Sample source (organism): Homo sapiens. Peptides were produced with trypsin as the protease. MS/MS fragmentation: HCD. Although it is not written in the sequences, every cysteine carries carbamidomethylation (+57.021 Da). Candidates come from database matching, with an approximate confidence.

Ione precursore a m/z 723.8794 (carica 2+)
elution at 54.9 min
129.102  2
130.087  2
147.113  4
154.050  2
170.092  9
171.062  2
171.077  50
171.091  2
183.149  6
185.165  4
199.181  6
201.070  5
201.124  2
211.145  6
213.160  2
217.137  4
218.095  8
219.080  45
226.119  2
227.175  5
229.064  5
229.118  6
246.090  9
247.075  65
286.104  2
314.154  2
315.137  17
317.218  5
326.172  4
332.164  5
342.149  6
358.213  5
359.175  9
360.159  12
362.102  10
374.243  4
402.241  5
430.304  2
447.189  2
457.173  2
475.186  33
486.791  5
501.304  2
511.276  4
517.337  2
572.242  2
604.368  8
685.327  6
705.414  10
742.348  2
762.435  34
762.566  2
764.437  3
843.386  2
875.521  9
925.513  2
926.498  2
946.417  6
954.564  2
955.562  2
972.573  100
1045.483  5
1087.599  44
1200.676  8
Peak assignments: y1+ +K at 147.113 | y3+ +GL at 317.218 | y4+ +L at 430.304 | y5+ +S at 517.337 | y6+ +S at 604.368 | y7+ +T at 705.414 | y8+ +G at 762.435 | y9+ +L at 875.521 | y10+ +P at 972.573 | y10++ at 486.791 | y11+ +D at 1087.599 | y12+ +I at 1200.676 | b2+ +N(deam)M at 247.075 | b3+ +I at 360.159 | b4+ +D at 475.186 | b5+ +P at 572.242 | b6+ +L at 685.327 | b7+ +G at 742.348 | b8+ +T at 843.386 | y1-H2O+ at 129.102 | y1-NH3+ at 130.087 | y10-H2O+ at 954.564 | b2-H2O+ at 229.064 | b3-H2O+ at 342.149 | b4-H2O+ at 457.173 | a2+ at 219.080 | a3+ at 332.164 | a4+ at 447.189 | int. PL-CO at 183.149 | int. SL at 201.124 | int. PL at 211.145 | int. ID at 229.118 | int. IDP at 326.172 | y10-H2O+ isotope at 955.562
Peptide: N(deam)MIDPLGTSSLGLK
Confidence: 99%
Mods: deamidation on N1
Monoisotopic mass: 1445.7436 Da
Explained intensity: 70%
Bond coverage: 11 of 13
Organism: Homo sapiens